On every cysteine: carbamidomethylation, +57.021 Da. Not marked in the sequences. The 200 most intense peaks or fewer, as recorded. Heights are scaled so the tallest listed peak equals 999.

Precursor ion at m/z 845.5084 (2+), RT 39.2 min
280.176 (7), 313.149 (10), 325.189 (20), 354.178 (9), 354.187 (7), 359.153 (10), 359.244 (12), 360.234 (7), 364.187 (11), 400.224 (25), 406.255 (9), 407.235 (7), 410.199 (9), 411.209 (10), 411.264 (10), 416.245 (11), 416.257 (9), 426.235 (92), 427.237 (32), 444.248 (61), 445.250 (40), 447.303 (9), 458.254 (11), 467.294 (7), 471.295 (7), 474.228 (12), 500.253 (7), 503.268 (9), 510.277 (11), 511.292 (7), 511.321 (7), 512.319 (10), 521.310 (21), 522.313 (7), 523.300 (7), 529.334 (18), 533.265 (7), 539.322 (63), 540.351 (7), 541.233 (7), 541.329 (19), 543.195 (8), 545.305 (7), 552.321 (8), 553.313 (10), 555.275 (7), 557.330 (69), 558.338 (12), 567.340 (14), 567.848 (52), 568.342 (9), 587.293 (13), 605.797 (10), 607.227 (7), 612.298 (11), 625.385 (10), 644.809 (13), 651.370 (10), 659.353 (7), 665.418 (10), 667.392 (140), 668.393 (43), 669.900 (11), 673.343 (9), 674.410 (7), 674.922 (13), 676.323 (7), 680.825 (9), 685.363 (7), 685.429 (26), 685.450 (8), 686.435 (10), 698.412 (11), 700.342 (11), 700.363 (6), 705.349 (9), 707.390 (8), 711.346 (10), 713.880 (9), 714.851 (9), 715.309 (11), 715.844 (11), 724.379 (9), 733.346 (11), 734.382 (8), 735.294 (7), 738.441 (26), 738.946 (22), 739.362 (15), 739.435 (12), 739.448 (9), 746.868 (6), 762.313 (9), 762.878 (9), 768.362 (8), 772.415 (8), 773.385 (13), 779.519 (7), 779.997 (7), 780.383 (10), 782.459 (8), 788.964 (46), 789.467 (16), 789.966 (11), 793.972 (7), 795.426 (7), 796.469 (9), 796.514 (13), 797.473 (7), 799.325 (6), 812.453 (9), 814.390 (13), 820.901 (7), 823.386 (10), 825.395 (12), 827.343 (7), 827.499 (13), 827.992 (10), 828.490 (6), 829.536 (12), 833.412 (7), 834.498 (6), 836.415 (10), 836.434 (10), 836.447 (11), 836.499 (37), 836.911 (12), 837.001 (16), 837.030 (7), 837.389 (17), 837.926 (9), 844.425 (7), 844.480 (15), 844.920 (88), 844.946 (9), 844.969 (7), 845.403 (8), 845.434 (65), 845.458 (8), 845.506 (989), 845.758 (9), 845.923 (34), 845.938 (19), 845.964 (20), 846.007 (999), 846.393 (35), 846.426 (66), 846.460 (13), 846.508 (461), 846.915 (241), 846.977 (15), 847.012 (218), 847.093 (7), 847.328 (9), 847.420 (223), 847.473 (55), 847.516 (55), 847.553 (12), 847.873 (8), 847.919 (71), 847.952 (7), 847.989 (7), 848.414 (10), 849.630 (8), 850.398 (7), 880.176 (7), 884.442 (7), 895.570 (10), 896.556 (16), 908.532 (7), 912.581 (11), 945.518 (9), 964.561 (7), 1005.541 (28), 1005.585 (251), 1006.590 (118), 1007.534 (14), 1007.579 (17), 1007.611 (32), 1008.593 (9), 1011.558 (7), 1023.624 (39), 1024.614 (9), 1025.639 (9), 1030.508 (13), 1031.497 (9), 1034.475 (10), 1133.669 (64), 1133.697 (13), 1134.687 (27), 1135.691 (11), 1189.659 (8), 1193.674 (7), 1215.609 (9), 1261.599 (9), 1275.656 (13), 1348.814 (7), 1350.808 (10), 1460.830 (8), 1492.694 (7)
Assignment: TTQIIKPIQPPNAIR, fairly high, 90%
PTMs: none | Molecular formula: C76H132N22O21 | Mass error: +5.0 ppm | Bonds covered: 7 of 14 | Measured neutral mass: 1689.002 Da | Residues whose order the peaks leave open: T1-I4, P10-N12, A13-R15
Fragment assignments:
mz,ion
845.51,prec++
1005.59,y9
667.39,y6
1006.59,y9 isotope
426.24,b4-H2O
557.33,b5
1133.67,y10
539.32,b5-H2O
444.25,b4
668.39,y6 isotope
1023.62,b9
836.50,prec-H2O++
427.24,b4-H2O isotope
685.43,b6
529.33,a5
837.00,prec-H2O++ isotope
567.34,y10++
558.34,b5 isotope
359.24,y3
686.44,b6 isotope
313.15,b3-H2O
512.32,b9++
895.57,b8
553.31,y5-NH3
552.32,b10-NH3++
908.53,y8

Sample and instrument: The sample was taken from Adineta vaga. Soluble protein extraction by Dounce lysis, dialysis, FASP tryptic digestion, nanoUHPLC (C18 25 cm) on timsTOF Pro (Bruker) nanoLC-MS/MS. The sample: material: whole animal soluble protein extract. Proteolysis was carried out with trypsin. Recorded on timsTOF Pro.